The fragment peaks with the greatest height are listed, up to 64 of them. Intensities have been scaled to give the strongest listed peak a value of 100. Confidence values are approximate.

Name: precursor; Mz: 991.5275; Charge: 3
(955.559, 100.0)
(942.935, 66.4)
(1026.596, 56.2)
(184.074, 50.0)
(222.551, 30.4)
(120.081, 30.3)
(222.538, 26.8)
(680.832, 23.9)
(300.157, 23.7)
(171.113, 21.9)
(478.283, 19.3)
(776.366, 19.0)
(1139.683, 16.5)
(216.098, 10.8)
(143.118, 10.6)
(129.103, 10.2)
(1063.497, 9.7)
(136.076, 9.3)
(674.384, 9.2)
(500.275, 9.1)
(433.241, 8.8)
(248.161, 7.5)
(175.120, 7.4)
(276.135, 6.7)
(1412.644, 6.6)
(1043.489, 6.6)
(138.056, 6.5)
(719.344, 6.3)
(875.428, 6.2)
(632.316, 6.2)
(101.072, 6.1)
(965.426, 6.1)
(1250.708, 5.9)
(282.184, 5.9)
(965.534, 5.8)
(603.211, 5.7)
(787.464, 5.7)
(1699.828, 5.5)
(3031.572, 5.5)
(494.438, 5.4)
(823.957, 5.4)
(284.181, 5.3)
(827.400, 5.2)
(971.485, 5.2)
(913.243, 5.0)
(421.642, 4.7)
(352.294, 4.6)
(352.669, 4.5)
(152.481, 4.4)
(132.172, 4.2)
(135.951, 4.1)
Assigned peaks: 248.161 y2 +TK, 433.241 y4 +GQ, 674.384 y6 +LQ, 787.464 y7 +I, 955.559 y9 +PA, 478.283 y9^2, 1026.596 y10 +A, 1139.683 y11 +L, 171.113 b2 +AV, 300.157 b3 +E, 500.275 b5 +LS, 1043.489 b10, 129.103 y1-H2O, 1250.708 y12-NH3, 143.118 a2, 216.098 internal SQ, 276.135 internal QF, 282.184 internal LAP, 101.072 Imm-Q, 120.081 Imm-F
Plausible peptides:
- AVELSEEADVLSVSQFQLAPAILQGQTK as its M+1 isotope | fairly confident
Modifications: none; Theoretical neutral mass: 2970.5550 Da; Bond coverage: 11 of 27; Protein match: CDK5 regulatory subunit-associated protein 3 (CDK5RAP3, Q96JB5); Species: Homo sapiens

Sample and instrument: The sample was obtained from Homo sapiens. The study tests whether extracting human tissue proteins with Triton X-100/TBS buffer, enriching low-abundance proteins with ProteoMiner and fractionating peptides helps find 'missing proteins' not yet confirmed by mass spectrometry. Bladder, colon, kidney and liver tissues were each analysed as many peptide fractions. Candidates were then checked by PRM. The digestion used trypsin. Fragmentation type: HCD.